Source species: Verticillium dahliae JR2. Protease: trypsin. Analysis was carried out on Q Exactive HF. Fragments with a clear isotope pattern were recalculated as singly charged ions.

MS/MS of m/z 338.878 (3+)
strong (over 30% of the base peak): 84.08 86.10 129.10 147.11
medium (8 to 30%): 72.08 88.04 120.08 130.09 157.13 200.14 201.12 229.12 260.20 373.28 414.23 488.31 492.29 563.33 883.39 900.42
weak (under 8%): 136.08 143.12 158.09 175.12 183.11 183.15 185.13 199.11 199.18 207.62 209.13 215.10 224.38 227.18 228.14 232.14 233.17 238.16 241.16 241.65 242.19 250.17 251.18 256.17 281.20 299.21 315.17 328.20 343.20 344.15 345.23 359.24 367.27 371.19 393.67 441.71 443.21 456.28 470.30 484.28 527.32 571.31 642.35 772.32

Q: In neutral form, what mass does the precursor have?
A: Using (m/z − 1.00728) × 3, the mass is 1013.612 Da.

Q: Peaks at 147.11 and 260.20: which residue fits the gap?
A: gap=113.09; residue=leucine or isoleucine (L/I); residue mass=113.08

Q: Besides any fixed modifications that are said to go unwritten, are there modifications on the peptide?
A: None to report.

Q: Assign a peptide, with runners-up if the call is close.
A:
1. AKVDLDLLK, firm, 99%

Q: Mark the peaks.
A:
72.08,imm(V)
84.08,imm(K-NH3)
86.10,imm(L/I)
88.04,imm(D)
129.10,y1-H2O
130.09,y1-NH3
147.11,y1
183.11,b2-NH3
199.11,b4-NH3²⁺
199.18,int. LL-CO
200.14,b2
201.12,int. DL-CO
207.62,b4²⁺
215.10,int. VD
227.18,int. LL
229.12,int. DL
242.19,y2-H2O
260.20,y2
281.20,b3-H2O
299.21,b3
343.20,int. KVD
344.15,int. DLD
373.28,y3
414.23,b4
470.30,y4-H2O
488.31,y4
527.32,b5
642.35,b6